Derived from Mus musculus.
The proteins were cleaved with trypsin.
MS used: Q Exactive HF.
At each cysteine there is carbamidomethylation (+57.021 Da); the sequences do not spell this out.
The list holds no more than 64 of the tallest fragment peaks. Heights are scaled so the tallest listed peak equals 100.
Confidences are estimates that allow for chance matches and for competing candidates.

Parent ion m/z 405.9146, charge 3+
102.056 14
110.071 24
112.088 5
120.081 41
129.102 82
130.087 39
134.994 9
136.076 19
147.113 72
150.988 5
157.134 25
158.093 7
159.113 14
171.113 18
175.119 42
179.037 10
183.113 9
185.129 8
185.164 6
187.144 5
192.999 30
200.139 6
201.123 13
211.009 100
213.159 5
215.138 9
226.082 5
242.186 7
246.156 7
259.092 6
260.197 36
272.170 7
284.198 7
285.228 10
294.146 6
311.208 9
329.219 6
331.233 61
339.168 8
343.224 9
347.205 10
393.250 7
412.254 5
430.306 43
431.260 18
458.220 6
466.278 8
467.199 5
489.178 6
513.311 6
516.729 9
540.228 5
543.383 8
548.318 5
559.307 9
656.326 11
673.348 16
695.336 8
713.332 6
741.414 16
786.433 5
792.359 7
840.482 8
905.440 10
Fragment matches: 147.113 y1 +K; 260.197 y2 +L; 331.233 y3 +A; 430.306 y4 +V; 543.383 y5 +L; 329.219 b3 +SKL; 559.307 b5 +TE; 673.348 b6 +N; 786.433 b7 +L; 129.102 y1-H2O; 130.087 y1-NH3; 242.186 y2-H2O; 311.208 b3-H2O; 412.254 b4-H2O; 656.326 b6-NH3; 284.198 int LVA; 102.056 Imm-E
Best hit: SKLTENLVALK, 0.99
Calculated mass: 1214.7234 Da
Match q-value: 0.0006